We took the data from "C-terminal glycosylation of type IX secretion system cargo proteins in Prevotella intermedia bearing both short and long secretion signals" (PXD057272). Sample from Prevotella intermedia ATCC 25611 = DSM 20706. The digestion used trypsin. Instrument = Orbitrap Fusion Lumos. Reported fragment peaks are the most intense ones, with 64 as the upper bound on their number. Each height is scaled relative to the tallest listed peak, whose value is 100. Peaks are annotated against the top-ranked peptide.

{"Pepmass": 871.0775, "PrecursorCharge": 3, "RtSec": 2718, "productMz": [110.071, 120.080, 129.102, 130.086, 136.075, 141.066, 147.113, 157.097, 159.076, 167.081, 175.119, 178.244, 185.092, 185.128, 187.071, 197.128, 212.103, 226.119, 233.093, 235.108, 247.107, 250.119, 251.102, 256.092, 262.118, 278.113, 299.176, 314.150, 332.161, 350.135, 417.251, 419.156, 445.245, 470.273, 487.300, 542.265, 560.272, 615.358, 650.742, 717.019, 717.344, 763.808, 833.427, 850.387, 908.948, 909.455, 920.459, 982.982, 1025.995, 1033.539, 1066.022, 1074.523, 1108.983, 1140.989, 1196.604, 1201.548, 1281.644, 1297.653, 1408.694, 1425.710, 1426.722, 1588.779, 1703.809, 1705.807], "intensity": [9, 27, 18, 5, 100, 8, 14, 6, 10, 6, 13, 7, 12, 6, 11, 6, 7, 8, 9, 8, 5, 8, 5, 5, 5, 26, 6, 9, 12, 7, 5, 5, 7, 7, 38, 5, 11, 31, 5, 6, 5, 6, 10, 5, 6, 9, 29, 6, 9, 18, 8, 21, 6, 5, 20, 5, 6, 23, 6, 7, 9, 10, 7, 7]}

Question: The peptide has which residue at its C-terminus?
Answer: Arginine (R).

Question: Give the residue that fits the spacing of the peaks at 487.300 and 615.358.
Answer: Here the gap is 128.058, a match for glutamine (Q) with its residue mass of 128.059.

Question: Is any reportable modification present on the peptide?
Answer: Yes. On the peptide: dioxidation on W16.

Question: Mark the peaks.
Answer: 136.075 -> immonium Y; 487.300 -> y4; 615.358 -> y5; 920.459 -> y7; 120.080 -> immonium F; 278.113 -> int(YN); 1297.653 -> y10; 1074.523 -> y17^2; 1196.604 -> y9; 1033.539 -> y8; 175.119 -> y1; 332.161 -> int(PSF); 185.092 -> int(PS); 560.272 -> int(PSFLD); 187.071 -> b2; 833.427 -> y6; 159.076 -> a2; 1588.779 -> y12; 1025.995 -> y16^2; 909.455 -> y14^2 13C; 314.150 -> int(PSF-H2O); 1426.722 -> y11 13C; 235.108 -> int(SF); 226.119 -> int(QP); 250.119 -> int(YN-CO); 1425.710 -> y11; 350.135 -> b3; 212.103 -> int(NP); 470.273 -> y4-NH3; 445.245 -> int(PSFL); 1703.809 -> y13; 299.176 -> y5-H2O^2; 167.081 -> int(PS-H2O); 908.948 -> y14^2; 157.097 -> int(PS-CO); 1408.694 -> y11-NH3

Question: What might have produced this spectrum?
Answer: GEYNPSFLDYQTYLSW[+31.9898]QPSKR [0.90]

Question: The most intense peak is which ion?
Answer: Identity of m/z 136.075: immonium Y - the immonium ion of tyrosine.

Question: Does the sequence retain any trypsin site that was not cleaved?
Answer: Uncut after K20; total 1.